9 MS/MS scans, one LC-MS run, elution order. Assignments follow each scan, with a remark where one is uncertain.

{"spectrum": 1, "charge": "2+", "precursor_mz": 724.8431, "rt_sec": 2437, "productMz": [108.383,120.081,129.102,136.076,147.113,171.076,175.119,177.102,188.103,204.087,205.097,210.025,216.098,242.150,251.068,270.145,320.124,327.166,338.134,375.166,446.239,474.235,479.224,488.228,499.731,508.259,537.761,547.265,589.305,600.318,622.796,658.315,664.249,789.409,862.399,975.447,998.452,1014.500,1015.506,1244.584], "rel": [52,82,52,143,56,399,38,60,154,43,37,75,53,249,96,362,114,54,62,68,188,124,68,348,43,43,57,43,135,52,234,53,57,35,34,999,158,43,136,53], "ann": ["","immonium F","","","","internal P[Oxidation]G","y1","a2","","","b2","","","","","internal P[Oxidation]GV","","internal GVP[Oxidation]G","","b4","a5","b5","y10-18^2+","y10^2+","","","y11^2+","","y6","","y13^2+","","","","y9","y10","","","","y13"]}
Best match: GFP[Oxidation]GVP[Oxidation]GTDGATGQR
Assignment confidence: 40%

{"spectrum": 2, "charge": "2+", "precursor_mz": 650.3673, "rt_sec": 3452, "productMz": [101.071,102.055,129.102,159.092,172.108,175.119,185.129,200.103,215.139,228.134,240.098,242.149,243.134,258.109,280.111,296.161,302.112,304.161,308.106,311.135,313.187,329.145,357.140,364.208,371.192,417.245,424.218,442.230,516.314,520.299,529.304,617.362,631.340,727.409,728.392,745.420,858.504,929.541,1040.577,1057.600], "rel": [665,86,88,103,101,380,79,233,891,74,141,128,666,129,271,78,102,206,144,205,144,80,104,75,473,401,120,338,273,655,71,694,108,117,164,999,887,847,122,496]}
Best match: unidentified

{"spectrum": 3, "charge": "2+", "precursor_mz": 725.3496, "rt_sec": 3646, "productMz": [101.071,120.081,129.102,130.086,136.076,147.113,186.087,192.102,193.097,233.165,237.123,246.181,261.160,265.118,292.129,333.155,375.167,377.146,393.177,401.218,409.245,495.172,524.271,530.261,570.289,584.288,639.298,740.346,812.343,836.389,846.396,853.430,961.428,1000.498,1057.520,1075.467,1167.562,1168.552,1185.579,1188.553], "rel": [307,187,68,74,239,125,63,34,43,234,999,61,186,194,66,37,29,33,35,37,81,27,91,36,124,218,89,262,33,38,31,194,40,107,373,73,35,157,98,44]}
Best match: unassigned

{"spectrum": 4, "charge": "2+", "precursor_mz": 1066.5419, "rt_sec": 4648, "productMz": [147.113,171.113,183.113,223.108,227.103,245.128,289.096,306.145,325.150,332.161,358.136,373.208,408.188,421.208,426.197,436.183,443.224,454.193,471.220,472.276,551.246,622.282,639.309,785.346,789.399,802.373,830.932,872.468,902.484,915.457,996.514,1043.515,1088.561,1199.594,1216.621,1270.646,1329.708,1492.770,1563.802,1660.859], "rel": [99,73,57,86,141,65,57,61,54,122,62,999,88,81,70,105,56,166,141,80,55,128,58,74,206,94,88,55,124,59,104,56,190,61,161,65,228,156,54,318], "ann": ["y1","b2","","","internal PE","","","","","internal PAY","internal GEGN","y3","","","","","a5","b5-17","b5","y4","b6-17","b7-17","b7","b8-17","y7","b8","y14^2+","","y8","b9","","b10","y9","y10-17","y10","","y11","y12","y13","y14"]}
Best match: LGEGNPAYLQWISETVPEK with an M+1 precursor
Assignment confidence: 99%
Protein match: Protein CutA homolog (PLOB_00017066, A0ABN8R8T4)

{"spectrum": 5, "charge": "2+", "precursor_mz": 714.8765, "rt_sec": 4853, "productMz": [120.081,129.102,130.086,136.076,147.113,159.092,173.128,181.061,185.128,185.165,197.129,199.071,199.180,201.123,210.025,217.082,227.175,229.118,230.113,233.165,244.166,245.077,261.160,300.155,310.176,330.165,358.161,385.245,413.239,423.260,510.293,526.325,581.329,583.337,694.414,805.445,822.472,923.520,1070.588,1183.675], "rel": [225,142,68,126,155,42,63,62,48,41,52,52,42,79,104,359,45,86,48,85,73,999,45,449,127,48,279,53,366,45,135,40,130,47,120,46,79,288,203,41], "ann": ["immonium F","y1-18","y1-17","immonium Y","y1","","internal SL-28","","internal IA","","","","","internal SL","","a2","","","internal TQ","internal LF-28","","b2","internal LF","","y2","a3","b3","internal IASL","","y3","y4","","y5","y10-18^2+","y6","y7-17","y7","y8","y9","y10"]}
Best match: DELFTQIASLYK with an M+1 precursor
Assignment confidence: 99%
Protein match: ADP-ribosylhydrolase ARH1 (PLOB_00035784, A0ABN8MVT5)

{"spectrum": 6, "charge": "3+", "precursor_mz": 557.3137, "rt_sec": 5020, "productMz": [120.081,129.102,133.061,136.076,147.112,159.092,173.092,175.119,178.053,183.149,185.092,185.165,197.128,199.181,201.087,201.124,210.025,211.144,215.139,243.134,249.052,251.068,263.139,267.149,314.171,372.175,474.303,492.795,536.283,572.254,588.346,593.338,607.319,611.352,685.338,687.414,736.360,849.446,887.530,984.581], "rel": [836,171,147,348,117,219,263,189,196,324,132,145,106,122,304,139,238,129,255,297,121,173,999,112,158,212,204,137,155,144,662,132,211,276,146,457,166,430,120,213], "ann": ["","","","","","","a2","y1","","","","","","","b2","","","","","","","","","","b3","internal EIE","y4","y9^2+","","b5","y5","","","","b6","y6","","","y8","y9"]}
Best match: AEIEELPSIVNSLVR with an M+1 precursor
Assignment confidence: 99%
Protein match: Glycine--tRNA ligase (PLOB_00013462, A0ABN8R6M3)

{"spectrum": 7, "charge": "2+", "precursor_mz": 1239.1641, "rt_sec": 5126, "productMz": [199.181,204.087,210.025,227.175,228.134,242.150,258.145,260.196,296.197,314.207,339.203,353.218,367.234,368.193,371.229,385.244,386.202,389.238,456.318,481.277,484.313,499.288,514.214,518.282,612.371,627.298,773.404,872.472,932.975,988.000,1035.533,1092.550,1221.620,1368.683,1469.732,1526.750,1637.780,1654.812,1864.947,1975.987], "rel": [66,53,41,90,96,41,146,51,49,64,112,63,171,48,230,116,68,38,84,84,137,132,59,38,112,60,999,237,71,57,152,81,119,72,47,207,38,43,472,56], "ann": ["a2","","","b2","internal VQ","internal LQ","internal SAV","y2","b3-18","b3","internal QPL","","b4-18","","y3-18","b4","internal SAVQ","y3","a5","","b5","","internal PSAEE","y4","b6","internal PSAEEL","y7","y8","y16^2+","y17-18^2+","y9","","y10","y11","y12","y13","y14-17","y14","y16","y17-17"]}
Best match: LISAVQPLQGTFWYVPSAEELK with an M+1 precursor
Assignment confidence: 99%
Protein match: Uncharacterized protein (PLOB_00034785, A0ABN8P1V8)

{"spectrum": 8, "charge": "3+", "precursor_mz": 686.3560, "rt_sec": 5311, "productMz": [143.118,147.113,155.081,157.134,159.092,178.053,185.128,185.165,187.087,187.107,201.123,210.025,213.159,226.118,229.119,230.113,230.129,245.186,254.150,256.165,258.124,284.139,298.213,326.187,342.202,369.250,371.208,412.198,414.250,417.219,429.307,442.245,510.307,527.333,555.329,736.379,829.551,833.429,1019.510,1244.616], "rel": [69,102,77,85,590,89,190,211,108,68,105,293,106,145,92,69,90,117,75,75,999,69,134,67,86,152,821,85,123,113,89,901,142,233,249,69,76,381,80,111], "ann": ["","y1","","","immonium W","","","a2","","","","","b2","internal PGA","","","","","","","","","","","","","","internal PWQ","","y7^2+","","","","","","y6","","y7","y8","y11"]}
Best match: IVGGEVAWPGAWPWQAGFK with an M+1 precursor
Assignment confidence: 90%
Protein match: Peptidase S1 domain-containing protein (PLOB_00020211, A0ABN8RFJ5)

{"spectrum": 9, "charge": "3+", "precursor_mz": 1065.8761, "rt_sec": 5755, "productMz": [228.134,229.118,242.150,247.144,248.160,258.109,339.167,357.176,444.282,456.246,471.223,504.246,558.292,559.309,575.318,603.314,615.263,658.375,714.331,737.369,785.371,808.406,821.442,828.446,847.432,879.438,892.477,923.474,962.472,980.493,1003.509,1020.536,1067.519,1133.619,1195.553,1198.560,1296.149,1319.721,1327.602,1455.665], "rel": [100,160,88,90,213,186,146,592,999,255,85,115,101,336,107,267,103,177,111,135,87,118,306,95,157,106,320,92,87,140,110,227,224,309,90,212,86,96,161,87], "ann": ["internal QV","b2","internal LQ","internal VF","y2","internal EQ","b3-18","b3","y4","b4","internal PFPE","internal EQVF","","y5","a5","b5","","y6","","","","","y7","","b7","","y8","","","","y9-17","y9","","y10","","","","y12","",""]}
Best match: VEQVFPFPEVLDSEQESVLQAYVDPVTK with an M+3 precursor
Assignment confidence: 98%
Protein match: Very long-chain specific acyl-CoA dehydrogenase, mitochondrial (PLOB_00013746, A0ABN8NHW5)

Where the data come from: Species of origin: Porites lobata. Recorded for this sample: material: coral fragment; extract: host S9 post-mitochondrial protein fraction, tryptic digest. Protease: trypsin. Recorded with HCD fragmentation (instrument: Q Exactive).